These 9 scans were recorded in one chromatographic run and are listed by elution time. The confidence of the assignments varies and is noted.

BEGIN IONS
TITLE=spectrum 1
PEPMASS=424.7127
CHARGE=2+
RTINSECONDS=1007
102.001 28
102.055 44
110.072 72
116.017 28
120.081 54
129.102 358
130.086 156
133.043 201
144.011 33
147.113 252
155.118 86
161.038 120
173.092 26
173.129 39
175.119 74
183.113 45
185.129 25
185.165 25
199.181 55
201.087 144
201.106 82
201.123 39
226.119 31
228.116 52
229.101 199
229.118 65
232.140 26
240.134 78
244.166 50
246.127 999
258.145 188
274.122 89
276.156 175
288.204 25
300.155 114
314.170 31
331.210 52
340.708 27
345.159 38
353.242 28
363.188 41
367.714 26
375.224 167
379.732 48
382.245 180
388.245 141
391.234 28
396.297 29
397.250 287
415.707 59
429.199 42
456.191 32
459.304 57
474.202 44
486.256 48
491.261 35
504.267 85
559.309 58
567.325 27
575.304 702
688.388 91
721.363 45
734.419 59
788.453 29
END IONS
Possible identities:
#1 C[Carbamidomethyl]IAEVEK | firm
Assigned peaks: imm. E (102.06), y1-18 (129.10), y1-17 (130.09), a1 (133.04), y1 (147.11), int AE-28 (173.09), int IA (185.13), int AE (201.09), int EV-28 (201.12), int EV (229.12), a2 (246.13), y2-18 (258.15), b2 (274.12), y2 (276.16), int AEV (300.16), int IAE (314.17), b3 (345.16), y3 (375.22), prec-18^2+ (415.71), int AEVE (429.20), b4-18 (456.19), b4 (474.20), y4-18 (486.26), y4 (504.27), y5 (575.30), y6 (688.39)

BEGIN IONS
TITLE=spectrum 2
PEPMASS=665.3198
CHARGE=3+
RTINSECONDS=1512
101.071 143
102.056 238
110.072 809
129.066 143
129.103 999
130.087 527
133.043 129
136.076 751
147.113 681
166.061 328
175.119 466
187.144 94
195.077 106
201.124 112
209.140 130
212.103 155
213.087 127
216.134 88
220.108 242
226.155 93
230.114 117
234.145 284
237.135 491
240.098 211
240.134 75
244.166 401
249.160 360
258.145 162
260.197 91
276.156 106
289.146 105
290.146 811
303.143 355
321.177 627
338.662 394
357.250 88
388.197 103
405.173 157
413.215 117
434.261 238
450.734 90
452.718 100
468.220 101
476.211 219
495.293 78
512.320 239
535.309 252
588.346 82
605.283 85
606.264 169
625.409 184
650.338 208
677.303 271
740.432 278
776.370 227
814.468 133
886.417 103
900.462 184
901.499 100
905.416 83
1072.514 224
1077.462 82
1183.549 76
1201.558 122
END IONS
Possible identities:
#1 QQTQHAVEGDC[Carbamidomethyl]DIH[Oxidation]VLK | fair
Assigned peaks: a1 (101.07), imm. E (102.06), imm. H (110.07), y1-18 (129.10), y1-17 (130.09), imm. C(cam) (133.04), y1 (147.11), b2-17 (240.10), y2 (260.20), b5-18^2+ (303.14), b6-18^2+ (338.66), b7-18^2+ (388.20), y7^2+ (450.73), b8-18^2+ (452.72), b4-18 (468.22), y4-17 (495.29), y4 (512.32), b5-18 (605.28), b5-17 (606.26), y5 (625.41), b6-17 (677.30), y6 (740.43), b7-17 (776.37), y7 (900.46), b8-17 (905.42), y9 (1072.51), b10-17 (1077.46), y10-18 (1183.55), y10 (1201.56)

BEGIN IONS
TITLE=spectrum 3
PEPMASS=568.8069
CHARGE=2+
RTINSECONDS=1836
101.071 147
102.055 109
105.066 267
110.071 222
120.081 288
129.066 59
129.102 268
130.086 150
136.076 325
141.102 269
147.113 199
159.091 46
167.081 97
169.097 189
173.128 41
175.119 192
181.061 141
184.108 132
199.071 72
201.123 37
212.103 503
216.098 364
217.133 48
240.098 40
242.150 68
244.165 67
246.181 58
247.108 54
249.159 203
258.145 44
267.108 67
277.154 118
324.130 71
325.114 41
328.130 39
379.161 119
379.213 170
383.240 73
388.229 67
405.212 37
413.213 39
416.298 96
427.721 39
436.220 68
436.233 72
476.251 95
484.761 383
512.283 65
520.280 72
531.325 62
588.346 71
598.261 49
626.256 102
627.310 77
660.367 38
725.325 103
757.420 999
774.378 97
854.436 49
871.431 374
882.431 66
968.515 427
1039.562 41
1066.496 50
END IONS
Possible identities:
#1 PAPNPEDLKR | firm
Assigned peaks: imm. E (102.06), a2 (141.10), b2 (169.10), y1 (175.12), y6^2+ (379.21), y3 (416.30), y7-17^2+ (427.72), y7^2+ (436.23), y8-17^2+ (476.25), y8^2+ (484.76), y9^2+ (520.28), y4 (531.33), y5 (660.37), y6 (757.42), y7-17 (854.44), y8 (968.52), y9 (1039.56)

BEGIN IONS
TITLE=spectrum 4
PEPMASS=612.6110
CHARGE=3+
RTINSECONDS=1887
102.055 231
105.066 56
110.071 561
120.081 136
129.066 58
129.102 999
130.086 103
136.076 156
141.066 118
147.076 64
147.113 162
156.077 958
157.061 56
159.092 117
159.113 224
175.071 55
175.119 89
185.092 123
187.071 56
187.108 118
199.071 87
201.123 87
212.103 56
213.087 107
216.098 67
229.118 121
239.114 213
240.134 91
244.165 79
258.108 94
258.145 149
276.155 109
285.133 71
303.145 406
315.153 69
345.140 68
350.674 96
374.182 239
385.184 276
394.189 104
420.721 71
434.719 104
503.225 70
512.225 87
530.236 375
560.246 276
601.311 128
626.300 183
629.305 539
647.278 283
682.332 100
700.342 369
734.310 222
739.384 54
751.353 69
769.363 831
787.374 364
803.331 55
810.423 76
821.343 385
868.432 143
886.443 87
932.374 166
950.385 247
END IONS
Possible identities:
#1 HTFSGVASVESSSGEAFH | firm
Assigned peaks: imm. E (102.06), imm. H (110.07), imm. F (120.08), int SS-28 (147.08), y1 (156.08), int SS-18 (157.06), int SV-28 (159.11), int SS (175.07), int GE (187.07), int SV (187.11), int VE-28 (201.12), int VE (229.12), b2 (239.11), int VAS-18 (240.13), int GEA (258.11), int VAS (258.15), y2-18 (285.13), y2 (303.15), b6^2+ (315.15), int SGEA (345.14), b7^2+ (350.67), y3 (374.18), b8-18^2+ (385.18), b8^2+ (394.19), b9-18^2+ (434.72), y4 (503.23), b5-18 (512.23), b5 (530.24), y5 (560.25), a6 (601.31), b6 (629.31), y6 (647.28), b7-18 (682.33), b7 (700.34), y7 (734.31), b8-18 (769.36), b8 (787.37), y8-18 (803.33), y8 (821.34), b9-18 (868.43), b9 (886.44), y9-18 (932.37), y9 (950.39)

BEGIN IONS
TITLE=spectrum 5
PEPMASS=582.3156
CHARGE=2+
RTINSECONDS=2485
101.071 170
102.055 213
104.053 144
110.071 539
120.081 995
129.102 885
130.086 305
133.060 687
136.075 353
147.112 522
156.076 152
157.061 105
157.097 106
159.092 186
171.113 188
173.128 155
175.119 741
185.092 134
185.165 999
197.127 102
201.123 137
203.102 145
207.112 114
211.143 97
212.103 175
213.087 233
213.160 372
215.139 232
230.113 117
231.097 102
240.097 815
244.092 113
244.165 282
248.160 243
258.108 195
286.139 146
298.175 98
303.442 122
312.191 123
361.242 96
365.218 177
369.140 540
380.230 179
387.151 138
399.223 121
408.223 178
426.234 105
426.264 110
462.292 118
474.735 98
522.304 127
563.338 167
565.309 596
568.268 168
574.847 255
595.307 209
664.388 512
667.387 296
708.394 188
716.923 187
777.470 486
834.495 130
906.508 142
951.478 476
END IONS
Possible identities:
#1 [Formyl]-GATEITTTITK | good
Assigned peaks: imm. E (102.06), y1-18 (129.10), y1-17 (130.09), y1 (147.11), b2 (157.06), a3 (230.11), b3-18 (240.10), y2 (248.16), b3 (258.11), y3 (361.24), b4-18 (369.14), y7-18^2+ (380.23), b4 (387.15), y4 (462.29), y5 (563.34), y6 (664.39), y7 (777.47), y8 (906.51)

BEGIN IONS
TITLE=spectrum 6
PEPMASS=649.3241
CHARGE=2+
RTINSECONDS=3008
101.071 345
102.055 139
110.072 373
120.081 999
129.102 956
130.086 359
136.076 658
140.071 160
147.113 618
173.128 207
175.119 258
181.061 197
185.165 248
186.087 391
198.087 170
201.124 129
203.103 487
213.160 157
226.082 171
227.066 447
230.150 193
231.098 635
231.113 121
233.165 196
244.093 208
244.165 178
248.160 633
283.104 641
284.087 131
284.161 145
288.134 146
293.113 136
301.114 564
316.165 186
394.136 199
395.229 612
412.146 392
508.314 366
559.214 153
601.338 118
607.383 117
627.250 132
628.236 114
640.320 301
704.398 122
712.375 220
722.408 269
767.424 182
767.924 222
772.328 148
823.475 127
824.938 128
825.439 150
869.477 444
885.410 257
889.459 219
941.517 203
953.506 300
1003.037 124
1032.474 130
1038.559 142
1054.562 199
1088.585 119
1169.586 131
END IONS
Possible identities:
#1 QDGQFS[Formyl]VLFTK | good
Assigned peaks: a1 (101.07), imm. F (120.08), y1-18 (129.10), y1-17 (130.09), y1 (147.11), int VL-28 (185.17), int GQ (186.09), int VL (213.16), b2-18 (226.08), b2-17 (227.07), y2-18 (230.15), b2 (244.09), y2 (248.16), b3-18 (283.10), b3-17 (284.09), b3 (301.11), y3 (395.23), b4-17 (412.15), y4 (508.31), b5-17 (559.21), y5 (607.38), prec-18^2+ (640.32), y6-18 (704.40), y6 (722.41), b7-18 (772.33), y7 (869.48), b8-18 (885.41), b9-18 (1032.47), y9 (1054.56), y10 (1169.59)

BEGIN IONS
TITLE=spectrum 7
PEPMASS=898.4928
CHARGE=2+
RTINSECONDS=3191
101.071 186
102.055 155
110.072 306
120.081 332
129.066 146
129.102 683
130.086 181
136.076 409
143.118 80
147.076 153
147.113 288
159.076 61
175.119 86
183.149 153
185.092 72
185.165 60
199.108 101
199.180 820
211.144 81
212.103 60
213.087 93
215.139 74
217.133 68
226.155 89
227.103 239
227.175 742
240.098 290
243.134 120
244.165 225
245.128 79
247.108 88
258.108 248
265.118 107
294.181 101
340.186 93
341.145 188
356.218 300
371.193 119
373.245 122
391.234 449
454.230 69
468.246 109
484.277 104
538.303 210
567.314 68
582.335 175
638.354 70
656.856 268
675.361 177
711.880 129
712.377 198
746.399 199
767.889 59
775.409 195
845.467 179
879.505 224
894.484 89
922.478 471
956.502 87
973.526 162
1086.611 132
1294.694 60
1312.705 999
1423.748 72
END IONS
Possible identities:
#1 LLEQPEIQVAHFPFK | firm
Assigned peaks: imm. Q (101.07), imm. E (102.06), imm. H (110.07), imm. F (120.08), y1-18 (129.10), y1-17 (130.09), y1 (147.11), int PE-28 (199.11), a2 (199.18), int LE-28 (215.14), int FP-28 (217.13), int PE (227.10), b2 (227.18), int EQ-18 (240.10), int LE (243.13), int FP (245.13), int EQ (258.11), y2 (294.18), int PEI (340.19), b3 (356.22), int LEQ (371.19), y3 (391.23), int LEQP (468.25), b4 (484.28), y4 (538.30), int PEIQV (567.31), int PEIQVA (638.35), y11^2+ (656.86), y5 (675.36), y12-18^2+ (711.88), y12-17^2+ (712.38), y6 (746.40), y7 (845.47), y8-17 (956.50), y8 (973.53), y9 (1086.61), y11-18 (1294.69), y11 (1312.71), y12-17 (1423.75)

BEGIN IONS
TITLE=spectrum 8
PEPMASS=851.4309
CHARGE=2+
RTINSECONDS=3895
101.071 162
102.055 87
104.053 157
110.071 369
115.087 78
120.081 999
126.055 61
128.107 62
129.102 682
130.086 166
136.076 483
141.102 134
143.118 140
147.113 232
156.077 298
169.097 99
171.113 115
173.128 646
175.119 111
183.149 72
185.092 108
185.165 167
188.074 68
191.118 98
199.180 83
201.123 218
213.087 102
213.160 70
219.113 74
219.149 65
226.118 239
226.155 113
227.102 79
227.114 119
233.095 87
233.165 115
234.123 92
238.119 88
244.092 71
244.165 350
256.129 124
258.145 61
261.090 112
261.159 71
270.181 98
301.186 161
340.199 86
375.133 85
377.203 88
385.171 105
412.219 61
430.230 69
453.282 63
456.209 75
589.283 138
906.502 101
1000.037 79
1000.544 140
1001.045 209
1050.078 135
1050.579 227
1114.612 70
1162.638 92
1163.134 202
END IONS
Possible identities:
#1 APSAEVEMTAYVILAH | fair
Assigned peaks: imm. E (102.06), imm. M (104.05), imm. H (110.07), imm. Y (136.08), a2 (141.10), y1 (156.08), b2 (169.10), y2 (227.11), b3-18 (238.12), b3 (256.13), y3 (340.20), int PSAE (385.17), y4 (453.28), b5 (456.21)

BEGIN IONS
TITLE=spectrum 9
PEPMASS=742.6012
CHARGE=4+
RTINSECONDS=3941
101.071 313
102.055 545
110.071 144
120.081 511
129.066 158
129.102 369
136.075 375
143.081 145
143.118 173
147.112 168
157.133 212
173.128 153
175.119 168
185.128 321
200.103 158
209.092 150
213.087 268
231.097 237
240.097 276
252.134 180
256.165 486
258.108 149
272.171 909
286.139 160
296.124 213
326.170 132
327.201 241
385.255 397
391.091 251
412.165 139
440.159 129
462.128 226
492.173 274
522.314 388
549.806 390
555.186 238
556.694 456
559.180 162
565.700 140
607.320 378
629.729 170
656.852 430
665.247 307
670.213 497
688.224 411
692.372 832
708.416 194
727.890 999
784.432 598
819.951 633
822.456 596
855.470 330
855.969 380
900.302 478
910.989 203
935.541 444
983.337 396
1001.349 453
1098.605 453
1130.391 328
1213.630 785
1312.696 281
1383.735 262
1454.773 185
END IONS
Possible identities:
#1 EPAC[Carbamidomethyl]DDPDTEQAALAAVDYINK[Carboxymethyl]HLPR | fair
Assigned peaks: imm. Q (101.07), a1 (102.06), imm. H (110.07), imm. Y (136.08), int AA (143.08), int AL-28 (157.13), y1 (175.12), int AL (185.13), int QA (200.10), b2-18 (209.09), int DP (213.09), int TE (231.10), int EQ-18 (240.10), int AAL (256.17), int EQ (258.11), y2 (272.17), int AVD (286.14), int AALA (327.20), y3 (385.26), int C[Carbamidomethyl]DD (391.09), b4-18 (440.16), int AC[Carbamidomethyl]DD (462.13), y4 (522.31), y8^2+ (549.81), b5-18 (555.19), int PAC[Carbamidomethyl]DD (559.18), y9^2+ (607.32), y10^2+ (656.85), b6-18 (670.21), b6 (688.22), y11^2+ (692.37), y5 (708.42), y12^2+ (727.89), y13^2+ (784.43), y14^2+ (819.95), y6 (822.46), y15^2+ (855.47), y15^2+ isotope (855.97), b8 (900.30), y16-17^2+ (910.99), y7 (935.54), b9-18 (983.34), b9 (1001.35), y8 (1098.61), b10 (1130.39), y9 (1213.63), y10 (1312.70), y11 (1383.74), y12 (1454.77)

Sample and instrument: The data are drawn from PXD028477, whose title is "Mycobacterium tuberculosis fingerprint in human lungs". Organisms in this study: Homo sapiens and Mycobacterium tuberculosis H37Rv. EBC lyophilised; 35 µg protein in 5% SDS, TCEP/chloroacetamide, S-Trap trypsin digestion; nanoLC C18 50 cm, 60 min gradient, Q Exactive HF-X DDA top12 HCD; Mascot search against human and M. tuberculosis H37Rv. Conditions of this sample: material: exhaled breath condensate; extract: total protein, trypsin digest. Cleaved with trypsin. For these measurements the instrument was Q Exactive HF-X.